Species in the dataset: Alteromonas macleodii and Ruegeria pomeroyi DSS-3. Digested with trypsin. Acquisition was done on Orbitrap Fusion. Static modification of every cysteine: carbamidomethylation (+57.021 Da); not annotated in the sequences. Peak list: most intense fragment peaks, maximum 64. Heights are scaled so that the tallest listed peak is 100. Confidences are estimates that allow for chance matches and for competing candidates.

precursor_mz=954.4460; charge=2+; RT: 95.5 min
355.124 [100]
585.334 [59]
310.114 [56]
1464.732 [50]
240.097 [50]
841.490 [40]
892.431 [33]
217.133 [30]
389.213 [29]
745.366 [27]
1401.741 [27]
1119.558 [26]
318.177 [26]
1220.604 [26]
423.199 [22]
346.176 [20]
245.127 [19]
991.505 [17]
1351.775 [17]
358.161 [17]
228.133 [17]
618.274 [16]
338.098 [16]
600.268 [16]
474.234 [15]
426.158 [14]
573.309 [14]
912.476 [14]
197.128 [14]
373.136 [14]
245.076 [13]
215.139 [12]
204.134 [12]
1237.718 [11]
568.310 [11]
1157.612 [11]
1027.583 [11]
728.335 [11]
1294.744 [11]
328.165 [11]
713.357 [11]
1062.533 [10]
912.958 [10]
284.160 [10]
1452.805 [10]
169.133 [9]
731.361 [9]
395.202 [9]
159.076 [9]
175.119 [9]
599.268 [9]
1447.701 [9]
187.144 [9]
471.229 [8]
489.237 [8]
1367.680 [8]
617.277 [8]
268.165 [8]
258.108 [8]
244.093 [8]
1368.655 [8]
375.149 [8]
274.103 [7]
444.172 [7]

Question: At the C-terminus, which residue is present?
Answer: K, that is, lysine.

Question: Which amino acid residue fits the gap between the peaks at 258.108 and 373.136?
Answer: The residue matching the gap of 115.028 is aspartate (D), residue mass 115.027.

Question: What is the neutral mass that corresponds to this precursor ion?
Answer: 1906.877 Da; that is (m/z − 1.00728) times 2.

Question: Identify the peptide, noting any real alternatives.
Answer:
  EQDAPFTGAVFCPVANGK [confident, 99%]

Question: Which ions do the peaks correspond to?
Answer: b3-H2O (355.124), y6 (585.334), y14 (1464.732), b2-H2O (240.097), y8 (892.431), internal PF-CO (217.133), y4 (389.213), y7 (745.366), y11 (1119.558), y3 (318.177), y12 (1220.604), internal PFT (346.176), internal PF (245.127), y9 (991.505), internal GAV (228.133), internal PFTGA (474.234), b4-H2O (426.158), internal PV (197.128), b3 (373.136), y2 (204.134), y6-NH3 (568.310), y7-NH3 (728.335), internal PFT-H2O (328.165), y10 (1062.533), internal PV-CO (169.133), internal TG (159.076), y14-NH3 (1447.701), y13 (1367.680), internal PVA (268.165), b2 (258.108), internal QD (244.093), b4 (444.172)

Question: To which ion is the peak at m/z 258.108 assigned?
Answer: The peak at m/z 258.108 is b2: the first 2 residues (EQ), charge 1+.

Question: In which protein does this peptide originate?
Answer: Uncharacterized protein (SPO1094a, V5V0J3, Ruegeria pomeroyi), residues 22 to 39.